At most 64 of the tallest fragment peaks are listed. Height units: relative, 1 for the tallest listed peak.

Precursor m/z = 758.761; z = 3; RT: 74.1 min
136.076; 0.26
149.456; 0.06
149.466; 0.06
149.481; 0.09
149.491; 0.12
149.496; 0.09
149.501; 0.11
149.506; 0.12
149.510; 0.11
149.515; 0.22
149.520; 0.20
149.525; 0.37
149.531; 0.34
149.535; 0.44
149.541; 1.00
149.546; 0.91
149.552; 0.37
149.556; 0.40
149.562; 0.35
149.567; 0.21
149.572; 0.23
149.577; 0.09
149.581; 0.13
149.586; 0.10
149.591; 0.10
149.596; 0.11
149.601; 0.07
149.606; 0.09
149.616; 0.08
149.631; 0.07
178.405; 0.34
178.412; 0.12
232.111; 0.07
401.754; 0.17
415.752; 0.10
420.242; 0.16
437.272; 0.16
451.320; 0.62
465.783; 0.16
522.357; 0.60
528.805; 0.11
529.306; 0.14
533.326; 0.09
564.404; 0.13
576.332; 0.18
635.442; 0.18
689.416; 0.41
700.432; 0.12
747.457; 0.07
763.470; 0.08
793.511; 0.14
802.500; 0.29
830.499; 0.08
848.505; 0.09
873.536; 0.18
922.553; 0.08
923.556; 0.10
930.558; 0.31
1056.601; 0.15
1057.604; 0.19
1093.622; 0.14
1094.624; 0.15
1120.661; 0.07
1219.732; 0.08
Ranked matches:
1. [TMTpro]-N[Deamidated]GVIIAGYC[Carbamidomethyl]VEGTLAK[TMTpro], 0.99
Chemical formula: C89[13C]14H170N20[15N]4O30S
Explained intensity: 29%
Cleavages seen: 12 of 15
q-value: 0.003
Protein: Cleavage and polyadenylation specificity factor subunit 3 (CPSF3, Q9UKF6)
Position in protein: 350-365
Precursor neutral mass: 2273.261 Da
Assignments: imm Y at 136.076, b(1) at 420.242, y(1) at 451.320, y(2) at 522.357, b(3) at 576.332, y(3) at 635.442, b(4) at 689.416, y(5) at 793.511, b(5) at 802.500, b(6) at 873.536, y(6) at 922.553, b(7) at 930.558, b(8) at 1093.622, b(8) isotope at 1094.624

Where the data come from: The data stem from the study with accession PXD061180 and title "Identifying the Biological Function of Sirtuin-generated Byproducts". Sample from Homo sapiens. The peptides come from proteins digested with trypsin. Tandem mass spectra were obtained on Orbitrap Fusion Lumos by means of HCD fragmentation.